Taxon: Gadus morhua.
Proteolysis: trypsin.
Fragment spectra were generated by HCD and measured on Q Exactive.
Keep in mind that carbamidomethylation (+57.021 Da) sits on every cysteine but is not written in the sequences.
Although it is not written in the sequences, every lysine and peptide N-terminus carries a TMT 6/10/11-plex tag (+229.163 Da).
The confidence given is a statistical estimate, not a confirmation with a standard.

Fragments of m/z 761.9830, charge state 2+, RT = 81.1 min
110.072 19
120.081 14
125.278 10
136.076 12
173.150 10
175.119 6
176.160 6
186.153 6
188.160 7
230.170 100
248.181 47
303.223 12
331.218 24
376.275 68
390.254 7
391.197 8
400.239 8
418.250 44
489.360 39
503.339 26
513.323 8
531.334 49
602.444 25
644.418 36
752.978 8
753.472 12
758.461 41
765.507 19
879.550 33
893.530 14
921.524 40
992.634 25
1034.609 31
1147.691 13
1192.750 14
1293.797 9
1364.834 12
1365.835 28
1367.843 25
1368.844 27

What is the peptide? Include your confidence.
- TSIINYLLK - 99%

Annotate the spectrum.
{"230.17": "cleaved tag", "376.28": "y1", "531.33": "b3", "418.25": "b2", "758.46": "b5", "921.52": "b6", "489.36": "y2", "644.42": "b4", "879.55": "y5", "1034.61": "b7", "503.34": "a3", "992.63": "y6", "602.44": "y3", "331.22": "b1", "765.51": "y4", "1192.75": "y8", "893.53": "a6", "1147.69": "b8", "753.47": "precursor-NH3²⁺", "303.22": "a1", "136.08": "Imm-Y", "513.32": "b3-H2O", "400.24": "b2-H2O", "752.98": "precursor-H2O²⁺", "391.20": "int. INY", "390.25": "a2"}

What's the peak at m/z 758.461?
For m/z 758.461, the assignment is b5: the first 5 residues (TSIIN), charge 1+.

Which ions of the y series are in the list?
y1, y2, y3, y4, y5, y6 and y8.

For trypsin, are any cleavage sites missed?
None present.